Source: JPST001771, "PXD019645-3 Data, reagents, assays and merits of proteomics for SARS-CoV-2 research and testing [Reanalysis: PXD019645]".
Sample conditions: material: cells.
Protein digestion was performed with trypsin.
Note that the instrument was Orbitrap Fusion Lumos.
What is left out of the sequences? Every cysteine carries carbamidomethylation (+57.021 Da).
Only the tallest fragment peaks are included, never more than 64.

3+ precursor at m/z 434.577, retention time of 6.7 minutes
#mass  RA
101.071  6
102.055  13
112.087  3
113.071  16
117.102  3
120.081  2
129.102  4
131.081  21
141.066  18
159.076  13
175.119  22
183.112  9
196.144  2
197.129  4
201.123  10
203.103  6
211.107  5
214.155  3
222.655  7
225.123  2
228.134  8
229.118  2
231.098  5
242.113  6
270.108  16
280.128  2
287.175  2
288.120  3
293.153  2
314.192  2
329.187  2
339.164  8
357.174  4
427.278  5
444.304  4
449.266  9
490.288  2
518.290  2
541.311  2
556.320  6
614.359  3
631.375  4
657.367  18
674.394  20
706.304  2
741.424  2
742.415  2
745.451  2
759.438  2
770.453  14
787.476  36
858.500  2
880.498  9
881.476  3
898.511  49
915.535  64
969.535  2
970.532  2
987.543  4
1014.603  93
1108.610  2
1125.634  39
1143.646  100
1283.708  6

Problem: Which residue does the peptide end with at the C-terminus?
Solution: R, that is, arginine.

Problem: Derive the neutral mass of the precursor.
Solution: Computed: 1300.709 Da. Method: (m/z − 1.00728) × 3.

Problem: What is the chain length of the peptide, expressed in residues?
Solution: Peptide length = 11 residues.

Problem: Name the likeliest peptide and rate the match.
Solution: {"GTEVQLTELRR": "99%"}

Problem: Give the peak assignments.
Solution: {"y9+": 1143.646, "y8+": 1014.603, "y7+": 915.535, "y7-NH3+": 898.511, "y9-H2O+": 1125.634, "y6+": 787.476, "y1+": 175.119, "a2+": 131.081, "y5+": 674.394, "y5-NH3+": 657.367, "b2-H2O+": 141.066, "b3-H2O+": 270.108, "y6-NH3+": 770.453, "b2+": 159.076, "imm(E)": 102.055, "internal EV-CO": 201.123, "y7-H2O++": 449.266, "internal VQ": 228.134, "internal EVQ-H2O": 339.164, "y3++": 222.655, "y4-NH3+": 556.320, "imm(Q)": 101.071, "internal TE-CO": 203.103, "y3-NH3+": 427.278, "internal EV-H2O": 211.107, "internal TE": 231.098, "y3+": 444.304, "internal EVQ": 357.174, "imm(R-NH3)": 112.087, "b3+": 288.120, "y2-NH3+": 314.192, "internal EV": 229.118, "y4++": 287.175, "y5-NH3++": 329.187}